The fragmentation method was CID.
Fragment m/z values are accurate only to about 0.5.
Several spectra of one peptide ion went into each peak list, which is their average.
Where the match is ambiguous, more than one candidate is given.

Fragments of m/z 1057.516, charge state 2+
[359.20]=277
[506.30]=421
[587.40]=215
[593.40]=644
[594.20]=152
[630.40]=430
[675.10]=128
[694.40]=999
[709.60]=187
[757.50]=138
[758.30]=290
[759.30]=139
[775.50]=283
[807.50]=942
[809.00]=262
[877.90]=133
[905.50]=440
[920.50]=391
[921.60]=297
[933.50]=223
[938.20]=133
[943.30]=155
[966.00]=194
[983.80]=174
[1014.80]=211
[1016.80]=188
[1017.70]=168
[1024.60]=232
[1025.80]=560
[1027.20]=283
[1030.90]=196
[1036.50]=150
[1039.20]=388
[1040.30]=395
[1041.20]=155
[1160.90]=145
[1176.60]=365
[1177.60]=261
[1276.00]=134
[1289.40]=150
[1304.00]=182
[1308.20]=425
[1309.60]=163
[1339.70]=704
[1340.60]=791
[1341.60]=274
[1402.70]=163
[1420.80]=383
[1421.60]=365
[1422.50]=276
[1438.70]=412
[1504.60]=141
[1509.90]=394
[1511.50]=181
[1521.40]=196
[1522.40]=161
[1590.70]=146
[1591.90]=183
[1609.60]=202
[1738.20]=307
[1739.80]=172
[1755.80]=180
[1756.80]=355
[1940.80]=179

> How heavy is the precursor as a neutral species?
2113.017 Da, calculated as (m/z − 1.00728) × 2.

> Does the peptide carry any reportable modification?
Yes; oxidation on M1 and oxidation on M15.

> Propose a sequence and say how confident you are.
  M[Oxidation]DQTLAVYQQILTSM[Oxidation]PSR - 99%

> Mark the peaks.
359.20 → y3
506.30 → y4
587.40 → b5-H2O
593.40 → y5
694.40 → y6
757.50 → b7-H2O
758.30 → b7-NH3
759.30 → b7-NH3 M+1
775.50 → b7
807.50 → y7
920.50 → y8
1176.60 → y10
1339.70 → y11
1402.70 → b12-H2O
1420.80 → b12
1438.70 → y12
1509.90 → y13
1590.70 → b14-H2O
1591.90 → b14-NH3
1755.80 → b15

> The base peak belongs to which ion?
m/z: 694.40 | Ion: y6 | Description: the last 6 residues (TSMPSR), charge 1+

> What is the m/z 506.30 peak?
m/z 506.30 represents y4, namely the last 4 residues (MPSR), charge 1+.

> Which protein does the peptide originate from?
Leptin (LEP, P41159), residues 75 to 92.

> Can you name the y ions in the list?
y3, y4, y5, y6, y7, y8, y10, y11, y12 and y13.